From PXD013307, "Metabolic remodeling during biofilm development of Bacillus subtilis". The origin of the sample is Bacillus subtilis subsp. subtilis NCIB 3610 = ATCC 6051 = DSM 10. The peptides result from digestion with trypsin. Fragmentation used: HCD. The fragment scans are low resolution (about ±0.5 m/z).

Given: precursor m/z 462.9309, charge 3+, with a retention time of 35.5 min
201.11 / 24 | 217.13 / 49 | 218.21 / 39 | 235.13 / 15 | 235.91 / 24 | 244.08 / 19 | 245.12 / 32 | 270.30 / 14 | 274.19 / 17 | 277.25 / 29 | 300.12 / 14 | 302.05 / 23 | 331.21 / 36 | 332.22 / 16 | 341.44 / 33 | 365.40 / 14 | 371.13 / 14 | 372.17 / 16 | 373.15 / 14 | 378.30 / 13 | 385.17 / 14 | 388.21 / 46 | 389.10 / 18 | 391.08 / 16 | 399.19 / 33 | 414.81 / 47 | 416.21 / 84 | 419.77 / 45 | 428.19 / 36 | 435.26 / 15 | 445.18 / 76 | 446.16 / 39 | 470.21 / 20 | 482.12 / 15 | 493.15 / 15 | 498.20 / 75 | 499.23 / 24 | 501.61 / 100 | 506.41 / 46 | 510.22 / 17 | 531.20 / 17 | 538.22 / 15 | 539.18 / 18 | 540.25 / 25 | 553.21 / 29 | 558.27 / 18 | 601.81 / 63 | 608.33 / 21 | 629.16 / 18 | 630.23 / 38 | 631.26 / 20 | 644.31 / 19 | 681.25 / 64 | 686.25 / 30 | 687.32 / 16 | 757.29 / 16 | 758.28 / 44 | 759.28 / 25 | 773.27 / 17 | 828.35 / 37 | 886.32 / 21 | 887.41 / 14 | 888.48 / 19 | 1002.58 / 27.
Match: IREVMGAELGIAK (99%)
Modifications: none; Monoisotopic mass: 1385.7701 Da; Mass error: +0.6 ppm; Backbone bonds with an ion: 9 of 12; Protein match: Dimodular nonribosomal peptide synthase (dhbF, P45745); Position in protein: 1006-1018; Protein's organism: Bacillus subtilis; Measured neutral mass: 1385.771 Da
Labelled peaks:
331.21: y3
388.21: y4
630.23: y6
758.28: y8
445.18: y9^2+
270.30: b2
399.19: b3
498.20: b4
629.16: b5
686.25: b6
757.29: b7
886.32: b8
201.11: y2-17
499.23: b4 iso1
631.26: y6 iso1
687.32: b6 iso1
759.28: y8 iso1
887.41: b8 iso1